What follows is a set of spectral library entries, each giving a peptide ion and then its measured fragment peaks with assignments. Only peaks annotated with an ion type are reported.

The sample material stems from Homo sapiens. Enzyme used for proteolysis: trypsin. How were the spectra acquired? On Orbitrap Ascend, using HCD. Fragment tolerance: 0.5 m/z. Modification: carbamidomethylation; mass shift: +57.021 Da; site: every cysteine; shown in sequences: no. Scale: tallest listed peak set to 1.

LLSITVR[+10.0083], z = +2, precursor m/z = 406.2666
• 167.1,0.03 "y1-H2O"
• 185.1,0.11 "y1"
• 199.1,0.29 "a2"
• 227.2,0.05 "b2"
• 266.1,0.04 "y2-H2O"
• 284.2,0.07 "y2"
• 296.2,0.02 "b3-H2O"
• 367.2,0.06 "y3-H2O"
• 385.2,0.09 "y3"
• 498.4,0.11 "y4"
• 567.3,0.05 "y5-H2O"
• 585.3,1.00 "y5"
• 627.4,0.02 "b6"
• 680.5,0.05 "y6-H2O"
• 698.5,0.23 "y6"
• 699.6,0.01 "y6 isotope"
Reliability: near certain, 99%

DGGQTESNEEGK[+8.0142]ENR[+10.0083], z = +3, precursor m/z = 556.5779
• 145.1,0.12 "a2"
• 173.0,0.28 "b2"
• 185.1,0.16 "y1"
• 230.1,0.23 "b3"
• 299.2,0.21 "y2"
• 311.2,0.11 "y5^2"
• 428.2,0.23 "y3"
• 440.3,0.11 "y7^2"
• 497.2,0.18 "y8^2"
• 540.8,0.57 "y9^2"
• 605.3,0.41 "y10^2"
• 621.3,0.30 "y5"
• 655.7,1.00 "y11^2"
• 750.2,0.34 "y6"
• 879.5,0.15 "y7"
• 1080.5,0.26 "y9"
Reliability: near certain, 99%

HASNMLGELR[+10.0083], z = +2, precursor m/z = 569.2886
• 181.1,0.24 "a2"
• 185.1,0.20 "y1"
• 209.0,0.48 "b2"
• 296.2,0.05 "b3"
• 298.2,0.16 "y2"
• 465.3,0.04 "y8^2"
• 484.4,0.09 "y4"
• 541.2,0.09 "b5"
• 560.4,0.33 "parent-H2O^2"
• 597.4,0.11 "y5"
• 694.4,0.04 "b7-NH3"
• 711.3,0.04 "b7"
• 728.4,0.10 "y6"
• 840.3,0.06 "b8"
• 842.5,0.17 "y7"
• 911.5,0.10 "y8-H2O"
• 929.5,1.00 "y8"
• 930.5,0.06 "y8 isotope"
• 982.6,0.07 "y9-H2O"
• 1000.5,0.64 "y9"
Reliability: near certain, 99%